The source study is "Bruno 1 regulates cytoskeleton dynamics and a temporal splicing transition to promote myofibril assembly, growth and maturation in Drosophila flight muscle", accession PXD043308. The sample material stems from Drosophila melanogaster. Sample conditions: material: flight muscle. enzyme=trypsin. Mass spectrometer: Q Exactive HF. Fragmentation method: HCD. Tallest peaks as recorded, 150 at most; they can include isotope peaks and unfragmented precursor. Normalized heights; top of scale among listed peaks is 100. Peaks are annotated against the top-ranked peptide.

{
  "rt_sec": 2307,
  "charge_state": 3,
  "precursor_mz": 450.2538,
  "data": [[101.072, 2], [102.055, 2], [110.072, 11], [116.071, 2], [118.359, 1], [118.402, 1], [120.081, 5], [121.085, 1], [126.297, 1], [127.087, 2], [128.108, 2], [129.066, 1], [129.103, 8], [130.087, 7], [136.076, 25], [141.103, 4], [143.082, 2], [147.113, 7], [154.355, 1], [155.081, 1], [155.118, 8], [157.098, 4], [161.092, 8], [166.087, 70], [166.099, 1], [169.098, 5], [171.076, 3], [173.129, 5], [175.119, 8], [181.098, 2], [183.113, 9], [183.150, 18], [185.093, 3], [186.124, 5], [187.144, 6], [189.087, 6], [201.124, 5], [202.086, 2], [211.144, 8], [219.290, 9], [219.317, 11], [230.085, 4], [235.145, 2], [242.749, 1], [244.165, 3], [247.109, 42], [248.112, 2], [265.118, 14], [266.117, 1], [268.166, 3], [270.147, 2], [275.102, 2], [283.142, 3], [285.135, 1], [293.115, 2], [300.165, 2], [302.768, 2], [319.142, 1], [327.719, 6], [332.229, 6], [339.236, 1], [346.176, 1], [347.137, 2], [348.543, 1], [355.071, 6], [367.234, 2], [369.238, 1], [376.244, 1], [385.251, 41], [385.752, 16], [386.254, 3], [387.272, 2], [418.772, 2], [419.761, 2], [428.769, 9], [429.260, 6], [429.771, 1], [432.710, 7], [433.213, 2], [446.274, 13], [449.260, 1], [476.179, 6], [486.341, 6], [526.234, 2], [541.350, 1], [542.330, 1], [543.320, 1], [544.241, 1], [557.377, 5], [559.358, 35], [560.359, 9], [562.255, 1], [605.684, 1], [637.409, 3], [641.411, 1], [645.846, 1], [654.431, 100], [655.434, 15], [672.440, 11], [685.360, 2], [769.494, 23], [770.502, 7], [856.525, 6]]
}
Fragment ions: 102.06 a1; 129.10 y1-H2O; 130.09 y1-NH3; 136.08 immonium Y; 147.11 y1; 265.12 a2; 275.10 b2-H2O; 293.12 b2; 332.23 y2; 385.25 y6²⁺; 385.75 y6²⁺ 13C; 386.25 y6²⁺ 13C2; 419.76 y7-H2O²⁺; 428.77 y7²⁺; 446.27 y3; 541.35 y4-H2O; 542.33 y4-NH3; 559.36 y4; 560.36 y4 13C; 562.26 b5-H2O; 672.44 y5; 769.49 y6; 770.50 y6 13C; 856.53 y7
Best candidate: EYVTSPIINK[+57.0215]K
How sure: highly likely
Precursor mass error: -0.2 ppm
Protein match: ATP synthase subunit O, mitochondrial (ATPsynO, Q24439)
Location: 72-82
Precursor neutral mass: 1347.740 Da